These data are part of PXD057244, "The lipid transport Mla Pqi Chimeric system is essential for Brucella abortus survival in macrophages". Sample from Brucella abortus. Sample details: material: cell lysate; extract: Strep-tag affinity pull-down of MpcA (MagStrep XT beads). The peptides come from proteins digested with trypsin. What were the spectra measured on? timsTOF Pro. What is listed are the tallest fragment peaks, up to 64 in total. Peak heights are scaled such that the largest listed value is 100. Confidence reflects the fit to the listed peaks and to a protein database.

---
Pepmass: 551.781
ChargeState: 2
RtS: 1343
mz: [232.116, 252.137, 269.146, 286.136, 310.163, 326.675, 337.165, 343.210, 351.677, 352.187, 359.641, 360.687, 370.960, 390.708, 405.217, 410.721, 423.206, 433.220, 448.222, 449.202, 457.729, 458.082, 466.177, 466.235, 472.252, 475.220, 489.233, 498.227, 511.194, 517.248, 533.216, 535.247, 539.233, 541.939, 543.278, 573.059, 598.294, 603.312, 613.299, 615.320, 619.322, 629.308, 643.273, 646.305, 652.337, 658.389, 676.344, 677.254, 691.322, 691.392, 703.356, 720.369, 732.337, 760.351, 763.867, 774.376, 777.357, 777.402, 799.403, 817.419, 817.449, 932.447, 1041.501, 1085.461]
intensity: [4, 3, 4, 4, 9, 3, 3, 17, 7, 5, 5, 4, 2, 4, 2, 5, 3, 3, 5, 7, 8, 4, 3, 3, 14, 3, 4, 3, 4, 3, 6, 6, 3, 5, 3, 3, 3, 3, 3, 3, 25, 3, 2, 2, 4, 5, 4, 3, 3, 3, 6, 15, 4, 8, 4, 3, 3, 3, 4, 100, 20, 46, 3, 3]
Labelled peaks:
- y3 +PAR, 343.210
- y4 +E, 472.252
- y5 +F, 619.322
- y5++, 310.163
- y6 +T, 720.369
- y6++, 360.687
- y7 +P, 817.419
- y8 +D, 932.447
- b3 +AVD, 286.136
- b7, 760.351
- y6-H2O++, 351.677
- y7-H2O, 799.403
- b5-H2O, 466.235
- b6-H2O, 613.299
- internal PTFE, 475.220
Sequences that fit:
  AVDPTFEPAR 0.99
Modified residues: none | Share of listed intensity explained: 57% | Cleavages seen: 6 of 9 | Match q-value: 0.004 | Measured neutral mass: 1101.547 Da | Termini: one end was not made by the enzyme